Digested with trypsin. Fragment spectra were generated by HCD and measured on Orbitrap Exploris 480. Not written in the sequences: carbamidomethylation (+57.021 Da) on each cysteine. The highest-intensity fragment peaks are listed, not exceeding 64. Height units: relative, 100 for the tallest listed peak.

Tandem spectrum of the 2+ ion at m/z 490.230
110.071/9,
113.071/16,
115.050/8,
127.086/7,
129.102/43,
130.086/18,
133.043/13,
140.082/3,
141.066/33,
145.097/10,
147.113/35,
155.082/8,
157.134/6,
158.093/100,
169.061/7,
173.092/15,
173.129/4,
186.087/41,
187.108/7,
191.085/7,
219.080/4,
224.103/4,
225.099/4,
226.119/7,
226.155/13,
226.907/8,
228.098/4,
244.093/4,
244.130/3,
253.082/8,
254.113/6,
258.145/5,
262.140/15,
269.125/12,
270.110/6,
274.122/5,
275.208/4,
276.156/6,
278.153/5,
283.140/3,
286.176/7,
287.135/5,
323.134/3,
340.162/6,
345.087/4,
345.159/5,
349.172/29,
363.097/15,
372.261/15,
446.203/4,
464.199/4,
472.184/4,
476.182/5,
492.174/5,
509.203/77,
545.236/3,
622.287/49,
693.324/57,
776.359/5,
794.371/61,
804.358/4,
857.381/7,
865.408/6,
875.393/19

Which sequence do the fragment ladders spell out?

The neutral mass calculated from the precursor m/z 490.230 and charge 2+ is 978.445 Da.

y series from the C-terminal end, starting value H2O + H+ (19.018):
y1 147.113: +128.095 = K
y2 262.140: +115.027 = D
y3 349.172: +87.032 = S
y4 509.203: +160.031 = C(+57.02)
y5 622.287: +113.084 = L/I
y6 693.324: +71.037 = A
y7 794.371: +101.047 = T
y8 865.408: +71.037 = A
From the last y ion to the whole peptide (MH+): 114.04 = N

We read the b series from the N-terminus, starting from a proton (1.007):
b2 186.087: +185.080 = possibly A + N, or G + Q
b3 287.135: +101.048 = T

Matched to NATAICSDK, 978.444 Da calc. Telling L from I takes more than these masses.

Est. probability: 0.99
Ions assigned: 129.102: y1-H2O, 130.086: y1-NH3, 133.043: immonium C(cam), 145.097: internal-AT-CO, 147.113: y1, 155.082: internal-AT-H2O, 158.093: a2, 169.061: b2-NH3, 173.092: internal-AT, 186.087: b2, 244.130: y2-H2O, 262.140: y2, 269.125: b3-H2O, 270.110: b3-NH3, 274.122: internal-IC, 286.176: internal-TAI, 287.135: b3, 340.162: b4-H2O, 345.087: internal-CSD-H2O, 345.159: internal-AIC, 349.172: y3, 363.097: internal-CSD, 476.182: internal-ICSD, 492.174: y4-NH3, 509.203: y4, 622.287: y5, 693.324: y6, 776.359: y7-H2O, 794.371: y7, 865.408: y8